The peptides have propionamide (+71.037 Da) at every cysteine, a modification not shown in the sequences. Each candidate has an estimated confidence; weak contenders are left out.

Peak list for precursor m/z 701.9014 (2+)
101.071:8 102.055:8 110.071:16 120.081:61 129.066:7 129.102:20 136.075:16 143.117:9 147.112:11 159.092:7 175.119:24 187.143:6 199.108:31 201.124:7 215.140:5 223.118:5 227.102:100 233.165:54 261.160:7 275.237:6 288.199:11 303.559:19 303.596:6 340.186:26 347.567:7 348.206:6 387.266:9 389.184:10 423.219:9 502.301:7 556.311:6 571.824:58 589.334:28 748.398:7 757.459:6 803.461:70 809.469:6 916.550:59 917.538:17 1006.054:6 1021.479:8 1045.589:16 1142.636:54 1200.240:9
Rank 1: FIPEITISDVLR
Match probability: 99%
Mods: none
Elemental formula: C65H107N15O19
Theoretical neutral mass: 1401.7868 Da
Explained intensity: 74%
Backbone bonds with an ion: 9 of 11
Source protein: L-2-hydroxyglutarate dehydrogenase, mitochondrial (L2HGDH, A7MBI3)
Position in protein: 388-399
Observed mass: 1401.788 Da
Stretches of unproven order: F1-I2, T6-I7
Peak assignments:
- y1 +R, 175.119
- y2 +L, 288.199
- y3 +V, 387.266
- y4 +D, 502.301
- y5 +S, 589.334
- y7 +TI, 803.461
- y8 +I, 916.550
- y9 +E, 1045.589
- y10 +P, 1142.636
- y10++, 571.824
- b2 +FI, 261.160
- a2, 233.165
- int(IT-CO), 187.143
- int(PE-CO), 199.108
- int(IS), 201.124
- int(IT), 215.140
- int(PE), 227.102
- int(IPE), 340.186
- imm(E), 102.055
- imm(F), 120.081

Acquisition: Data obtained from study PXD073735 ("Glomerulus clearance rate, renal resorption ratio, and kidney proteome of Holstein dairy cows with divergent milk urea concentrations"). The biological source of the sample is Bos taurus. Sample conditions: strain: German Holstein; material: kidney cortex and medulla; medium: total mixed ration, 15% crude protein. Proteins were cut into peptides with trypsin. Mass spectrometer: Q Exactive HF.